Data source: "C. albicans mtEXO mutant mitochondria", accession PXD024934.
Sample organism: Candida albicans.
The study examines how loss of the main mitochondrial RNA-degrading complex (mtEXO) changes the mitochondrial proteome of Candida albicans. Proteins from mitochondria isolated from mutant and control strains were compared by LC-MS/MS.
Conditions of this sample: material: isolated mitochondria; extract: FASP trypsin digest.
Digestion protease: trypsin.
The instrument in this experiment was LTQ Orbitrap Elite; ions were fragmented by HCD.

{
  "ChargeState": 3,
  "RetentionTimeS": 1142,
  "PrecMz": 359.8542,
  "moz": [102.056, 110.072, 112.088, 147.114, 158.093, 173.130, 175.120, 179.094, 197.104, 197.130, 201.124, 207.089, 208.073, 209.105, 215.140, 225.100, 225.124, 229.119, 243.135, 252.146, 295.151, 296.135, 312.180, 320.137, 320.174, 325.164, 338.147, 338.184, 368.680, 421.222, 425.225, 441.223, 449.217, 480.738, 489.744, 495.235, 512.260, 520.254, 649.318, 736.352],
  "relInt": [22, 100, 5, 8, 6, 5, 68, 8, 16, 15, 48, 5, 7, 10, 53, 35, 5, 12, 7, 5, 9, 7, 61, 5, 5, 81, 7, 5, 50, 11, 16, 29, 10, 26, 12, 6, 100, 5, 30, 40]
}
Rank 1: VELSHAEHR [99%]
Modified residues: none
Mass error: +4.1 ppm
Matched intensity: 92%
Source protein: Cytochrome c oxidase subunit (COX13, Q5ALV9)
Organism: Candida albicans
Observed mass: 1076.541 Da
Stretches of unproven order: none
Explained peaks: 512.26 [y4+], 110.07 [immonium H], 325.16 [y5++], 175.12 [y1+], 312.18 [y2+], 215.14 [int EL-CO], 368.68 [y6++], 201.12 [a2+], 736.35 [y6+], 225.10 [int SH], 649.32 [y5+], 441.22 [y3+], 480.74 [y8-H2O++], 102.06 [immonium E], 425.23 [y7++], 197.10 [int SH-CO], 229.12 [b2+], 489.74 [y8++], 209.11 [int HA], 295.15 [y2-NH3+], 338.15 [int HAE], 243.14 [int EL], 296.14 [int SHA], 158.09 [y1-NH3+], 495.24 [y4-NH3+], 112.09 [immonium R-NH3], 207.09 [int SH-H2O], 338.18 [int LSH], 320.14 [int HAE-H2O], 320.17 [int LSH-H2O], 225.12 [int EL-H2O]